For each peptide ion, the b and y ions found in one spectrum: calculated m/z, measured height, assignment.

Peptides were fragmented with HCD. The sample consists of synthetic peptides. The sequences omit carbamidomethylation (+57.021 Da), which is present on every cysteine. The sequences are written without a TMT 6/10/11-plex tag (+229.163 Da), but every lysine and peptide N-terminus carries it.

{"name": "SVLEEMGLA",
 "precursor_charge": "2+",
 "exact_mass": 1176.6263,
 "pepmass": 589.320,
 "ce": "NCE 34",
 "msms": [[203.139, 11, "y2"], [260.160, 3, "y3"], [317.202, 2, "b1"], [391.201, 1, "y4"], [416.271, 10, "b2"], [529.355, 19, "b3"], [658.397, 26, "b4"], [787.440, 82, "b5"], [918.480, 18, "b6"], [975.502, 100, "b7"]]}

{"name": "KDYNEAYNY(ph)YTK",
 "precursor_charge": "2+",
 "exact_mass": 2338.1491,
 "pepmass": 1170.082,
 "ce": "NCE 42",
 "msms": [[376.276, 85, "y1"], [477.323, 51, "y2"], [587.428, 53, "b1"], [590.324, 22, "b6++"], [640.387, 31, "y3"], [671.856, 13, "b7++"], [702.455, 100, "b2"], [728.877, 18, "b8++"], [865.518, 12, "b3"], [883.416, 7, "y4"], [979.561, 37, "b4"], [997.459, 10, "y5"], [1108.604, 36, "b5"], [1160.523, 8, "y6"], [1179.641, 21, "b6"], [1231.560, 3, "y7"], [1342.704, 9, "b7"], [1456.747, 13, "b8"]]}

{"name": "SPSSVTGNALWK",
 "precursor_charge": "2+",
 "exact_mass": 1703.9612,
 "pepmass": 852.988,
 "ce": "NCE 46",
 "msms": [[317.202, 100, "b1"], [376.276, 78, "y1"], [501.287, 25, "b3"], [562.355, 54, "y2"], [588.319, 62, "b4"], [675.439, 15, "y3"], [687.387, 23, "b5"], [746.476, 7, "y4"], [788.435, 12, "b6"], [845.457, 13, "b7"], [860.519, 3, "y5"], [917.541, 6, "y6"], [959.500, 34, "b8"], [1018.588, 4, "y7"], [1030.537, 11, "b9"], [1143.621, 1, "b10"]]}

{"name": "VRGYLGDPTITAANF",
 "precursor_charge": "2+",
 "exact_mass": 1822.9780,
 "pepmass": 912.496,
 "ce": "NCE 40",
 "msms": [[166.086, 2, "y1"], [280.129, 3, "y2"], [329.239, 3, "b1"], [485.340, 3, "b2"], [495.782, 100, "b7++"], [544.309, 8, "b8++"], [594.832, 16, "b9++"], [651.374, 4, "b10++"], [701.898, 3, "b11++"], [834.436, 1, "y8"], [875.530, 2, "b6"], [990.557, 28, "b7"], [1188.657, 3, "b9"]]}

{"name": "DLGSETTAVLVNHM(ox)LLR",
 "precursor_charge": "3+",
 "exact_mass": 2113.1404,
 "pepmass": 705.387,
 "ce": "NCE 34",
 "msms": [[175.119, 30, "y1"], [288.203, 13, "y2"], [343.194, 17, "y5++"], [345.197, 13, "b1"], [400.216, 19, "y6++"], [401.287, 15, "y3"], [506.292, 30, "y8++"], [515.303, 23, "b3"], [548.323, 19, "y4"], [555.826, 13, "y9++"], [591.345, 6, "y10++"], [602.335, 34, "b4"], [641.869, 4, "y11++"], [685.381, 38, "y5"], [731.377, 70, "b5"], [783.920, 9, "b13++"], [799.424, 66, "y6"], [800.430, 30, "y14++"], [832.425, 30, "b6"], [857.438, 6, "b14++"], [898.493, 66, "y7"], [913.980, 4, "b15++"], [933.473, 32, "b7"], [1004.510, 100, "b8"], [1011.577, 49, "y8"], [1103.578, 60, "b9"], [1110.645, 21, "y9"], [1181.682, 9, "y10"], [1216.662, 17, "b10"], [1282.730, 2, "y11"], [1315.731, 6, "b11"], [1429.774, 4, "b12"]]}

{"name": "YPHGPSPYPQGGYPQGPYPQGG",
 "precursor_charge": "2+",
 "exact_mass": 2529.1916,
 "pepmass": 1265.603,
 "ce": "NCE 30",
 "msms": [[261.119, 6, "y3"], [358.172, 100, "y4"], [393.234, 16, "b1"], [521.235, 7, "y5"], [618.288, 12, "y6"], [627.345, 24, "b3"], [675.310, 29, "y7"], [684.367, 9, "b4"], [734.365, 5, "b12++"], [803.368, 4, "y8"], [815.896, 32, "b13++"], [864.423, 3, "b14++"], [868.451, 14, "b6"], [900.421, 69, "y9"], [928.452, 14, "b15++"], [956.963, 19, "b16++"], [1005.489, 4, "b17++"], [1063.484, 5, "y10"], [1087.021, 23, "b18++"], [1128.568, 37, "b8"], [1199.576, 9, "b20++"], [1228.087, 3, "b21++"], [1353.679, 7, "b10"], [1402.639, 8, "y14"], [1410.700, 4, "b11"], [1467.722, 6, "b12"], [1630.785, 31, "b13"], [1855.896, 6, "b15"]]}

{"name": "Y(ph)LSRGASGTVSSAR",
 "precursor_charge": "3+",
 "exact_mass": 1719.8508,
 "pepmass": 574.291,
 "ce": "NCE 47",
 "msms": [[175.119, 100, "y1"], [246.156, 14, "y2"], [333.188, 12, "y3"], [415.212, 8, "b4++"], [420.220, 42, "y4"], [443.723, 6, "b5++"], [473.200, 50, "b1"], [479.241, 6, "b6++"], [519.289, 25, "y5"], [524.778, 6, "y11++"], [551.268, 11, "b8++"], [568.294, 12, "y12++"], [586.284, 26, "b2"], [601.792, 10, "b9++"], [620.336, 13, "y6"], [624.836, 3, "y13++"], [651.326, 3, "b10++"], [673.316, 14, "b3"], [677.358, 26, "y7"], [694.842, 2, "b11++"], [764.390, 29, "y8"], [773.877, 5, "b13++"], [835.427, 9, "y9"], [892.448, 27, "y10"], [1101.529, 2, "b8"]]}